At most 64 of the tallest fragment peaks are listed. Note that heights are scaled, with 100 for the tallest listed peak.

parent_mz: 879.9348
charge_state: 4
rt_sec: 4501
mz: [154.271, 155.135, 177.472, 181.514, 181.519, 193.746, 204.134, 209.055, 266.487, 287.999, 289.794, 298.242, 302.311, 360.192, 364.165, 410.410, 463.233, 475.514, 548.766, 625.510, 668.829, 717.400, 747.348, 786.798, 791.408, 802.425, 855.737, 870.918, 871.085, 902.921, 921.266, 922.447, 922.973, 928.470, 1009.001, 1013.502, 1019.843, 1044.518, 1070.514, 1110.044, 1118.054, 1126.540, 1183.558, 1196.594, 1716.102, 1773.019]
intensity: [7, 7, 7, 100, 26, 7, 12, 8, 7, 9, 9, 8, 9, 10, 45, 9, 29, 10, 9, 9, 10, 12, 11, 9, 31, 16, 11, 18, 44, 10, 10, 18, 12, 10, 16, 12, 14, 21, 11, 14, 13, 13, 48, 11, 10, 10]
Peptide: YPVMLLAKEELVDTNGAGDAFVGGFMSQLVC(cam)GK (90%)
Calculated mass: 3515.7139 Da
Precursor mass error: -1.1 ppm
Bond coverage: 13 of 32
Protein: Adenosine kinase (CHLRE_03g204601v5, A0A2K3DZ72)
Residues: 197-229
Species: Chlamydomonas reinhardtii
Residues whose order the peaks leave open: Y1-V3, M4-L6, A7-A17, G18-D19, G24-F25, S27-L29, G32-K33
Fragment ions:
1183.558,y11+
364.165,y3+
791.408,y7+
463.233,y4+
1044.518,b20++
922.447,y8+
1009.001,b19++
1118.054,b21++
1126.540,y10+
922.973,b17++
717.400,b6+
204.134,y2+
360.192,b3+

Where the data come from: The origin of the sample is Chlamydomonas reinhardtii. Conditions of this sample: strain: CC-4422 (dhc1b-3, mt+); genotype: dhc1b-3 temperature-sensitive dynein-2 heavy chain mutant; material: cilia; treatment: 34 °C for 10 hours, in situ DSSO cross-linking; medium: Tris-acetate-phosphate (TAP); extract: DSSO cross-linked peptides, size exclusion chromatography fraction; fraction: SEC B2. Enzymatic digestion was performed using trypsin. Measurements were performed with Orbitrap Eclipse as the instrument.